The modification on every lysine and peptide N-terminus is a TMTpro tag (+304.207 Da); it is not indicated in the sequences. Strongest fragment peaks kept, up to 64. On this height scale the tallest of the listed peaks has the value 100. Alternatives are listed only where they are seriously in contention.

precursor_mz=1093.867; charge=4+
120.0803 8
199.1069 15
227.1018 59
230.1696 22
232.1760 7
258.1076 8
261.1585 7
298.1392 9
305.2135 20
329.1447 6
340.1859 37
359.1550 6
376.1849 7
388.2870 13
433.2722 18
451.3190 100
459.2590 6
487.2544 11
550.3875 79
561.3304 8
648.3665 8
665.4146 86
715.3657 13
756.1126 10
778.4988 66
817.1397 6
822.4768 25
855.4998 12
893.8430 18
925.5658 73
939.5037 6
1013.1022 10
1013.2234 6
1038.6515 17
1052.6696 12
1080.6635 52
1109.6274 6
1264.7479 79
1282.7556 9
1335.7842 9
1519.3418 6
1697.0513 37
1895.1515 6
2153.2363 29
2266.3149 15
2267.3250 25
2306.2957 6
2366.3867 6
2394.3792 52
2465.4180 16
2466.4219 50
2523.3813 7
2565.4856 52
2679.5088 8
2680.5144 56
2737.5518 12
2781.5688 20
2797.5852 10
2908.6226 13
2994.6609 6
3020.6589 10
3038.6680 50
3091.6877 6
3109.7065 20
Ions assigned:
451.3190	y1
550.3875	y2
665.4146	y3
778.4988	y4
925.5658	y5
1038.6515	y6
1335.7842	y9
433.2722	b1
561.3304	b3
648.3665	b4
1080.6635	b5
1264.7479	b7
1697.0513	b8
1895.1515	b10
2153.2363	b12
2266.3149	b13
756.1126	b13^3
2394.3792	b14
2465.4180	b15
822.4768	b15^3
1282.7556	b16^2
855.4998	b16^3
2679.5088	b17
893.8430	b17^3
2908.6226	b19
1519.3418	b20^2
1013.2234	b20^3
3091.6877	b21-NH3
1052.6696	a5
2366.3867	a14
199.1069	internal PT
227.1018	internal PE
258.1076	internal QE
261.1585	internal IF
298.1392	internal EAP
329.1447	internal QEA
340.1859	internal PEI
359.1550	internal TQE
376.1849	internal FLD
487.2544	internal PEIF
715.3657	internal PEIFLD
120.0803	imm. F
305.2135	cleaved tag
2267.3250	b13+i
Interpretation: QGASKPSKPTEEIQAVDTQEAPEIFLDVK
Certainty: 0.99
Runners-up: none
Molecular formula: C170[13C]28H323N39[15N]8O61
Theoretical neutral mass: 4371.4320 Da
Intensity explained: 75%
Backbone bonds with an ion: 21 of 28
Source protein: Titin (Ttn, A2ASS6)
Position in protein: 15456-15484
Taxon: Mus musculus
Order taken from the database: G2-A3, P6-S7, P9-T10, T18-Q19, A21-E23

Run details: The sample comes from Mus musculus. The sample: strain: C57BL/6J; genotype: wild type; mixed in run: ages 6, 15, 24 and 30 months. For digestion, trypsin was used. Instrument | Orbitrap Fusion Lumos.